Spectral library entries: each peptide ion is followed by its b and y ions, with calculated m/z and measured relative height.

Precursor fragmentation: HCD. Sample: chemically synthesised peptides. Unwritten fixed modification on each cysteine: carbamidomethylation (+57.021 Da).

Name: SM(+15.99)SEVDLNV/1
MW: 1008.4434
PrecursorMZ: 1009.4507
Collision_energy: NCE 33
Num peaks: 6
232.129 143 y2
235.075 999 b2
322.107 392 b3
451.149 605 b4
550.218 182 b5
665.245 233 b6

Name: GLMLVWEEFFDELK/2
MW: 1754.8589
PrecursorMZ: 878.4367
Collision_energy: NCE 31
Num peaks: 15
147.113 135 y1
171.113 170 b2
260.197 122 y2
302.153 999 b3
389.239 67 y3
415.237 360 b4
504.266 219 y4
514.306 66 b5
651.335 171 y5
798.403 251 y6
927.446 244 y7
1056.488 292 y8
1242.568 696 y9
1341.636 289 y10
1454.720 70 y11

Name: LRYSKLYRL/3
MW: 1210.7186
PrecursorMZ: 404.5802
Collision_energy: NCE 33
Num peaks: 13
132.102 77 y1
270.192 198 b2
288.203 98 y2
324.695 17 b5++
381.237 129 b6++
433.256 77 b3
451.266 999 y3
520.288 242 b4
549.825 81 y8++
564.350 634 y4
648.383 316 b5
692.445 39 y5
779.477 20 y6

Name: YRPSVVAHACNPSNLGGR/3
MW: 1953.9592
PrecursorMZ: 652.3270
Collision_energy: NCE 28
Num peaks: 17
175.119 177 y1
289.162 165 y3
320.172 142 b2
455.748 873 b8++
491.267 790 b9++
571.282 539 b10++
591.775 384 y11++
603.321 274 y6
603.325 274 b5
628.304 951 b11++
700.374 999 y7
702.393 211 b6
773.430 841 b7
814.417 640 y8
818.405 670 y16++
974.447 854 y9
1045.484 888 y10

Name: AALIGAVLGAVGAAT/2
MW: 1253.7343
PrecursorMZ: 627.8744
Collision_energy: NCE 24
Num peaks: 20
120.066 305 y1
143.081 111 b2
191.103 660 y2
256.166 860 b3
319.161 147 y4
369.250 534 b4
418.230 206 y5
426.271 293 b5
497.308 999 b6
546.288 294 y7
596.377 699 b7
659.372 481 y8
709.461 450 b8
758.441 226 y9
766.482 259 b9
837.519 225 b10
886.499 228 y11
936.588 291 b11
993.609 411 b12
1064.646 333 b13

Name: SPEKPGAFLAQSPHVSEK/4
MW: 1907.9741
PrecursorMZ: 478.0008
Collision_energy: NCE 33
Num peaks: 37
147.113 712 y1
185.092 419 b2
300.161 130 y5++
314.135 108 b3
334.174 149 b7++
348.687 395 y6++
363.187 547 y3
365.865 82 y10+++
392.203 268 y7++
407.708 133 b8++
414.887 59 y11+++
438.566 80 y12+++
442.230 84 b4
462.256 403 y4
464.250 240 b9++
483.249 175 b14+++
489.925 295 y14+++
491.751 999 y9++
499.769 71 b10++
516.272 117 b15+++
532.623 250 y15+++
539.282 74 b5
548.293 475 y10++
575.637 125 y16+++
596.304 71 b6
599.315 426 y5
607.314 117 b12++
607.988 288 y17+++
621.828 141 y11++
667.341 517 b7
696.367 950 y6
734.383 665 y14++
783.400 846 y7
814.409 436 b8
911.458 249 y8
982.495 385 y9
1095.579 67 y10

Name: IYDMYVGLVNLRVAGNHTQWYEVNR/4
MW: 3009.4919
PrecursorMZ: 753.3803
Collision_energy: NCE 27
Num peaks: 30
175.119 59 y1
277.155 276 b2
388.230 35 y3
392.182 466 b3
517.273 34 y4
523.222 63 b4
616.794 32 y9++
673.016 55 b18+++
680.336 66 y5
686.021 28 y17+++
686.285 52 b5
723.715 64 y18+++
737.845 42 y12++
742.722 651 y19+++
775.745 665 y20+++
830.100 571 y21+++
866.416 152 y6
873.780 344 y22+++
912.122 999 y23+++
966.477 277 y24+++
978.993 151 y16++
994.474 130 y7
1009.020 44 b18++
1028.527 101 y17++
1085.069 55 y18++
1095.522 68 y8
1113.580 370 y19++
1163.114 171 y20++
1244.646 72 y21++
1281.655 22 b11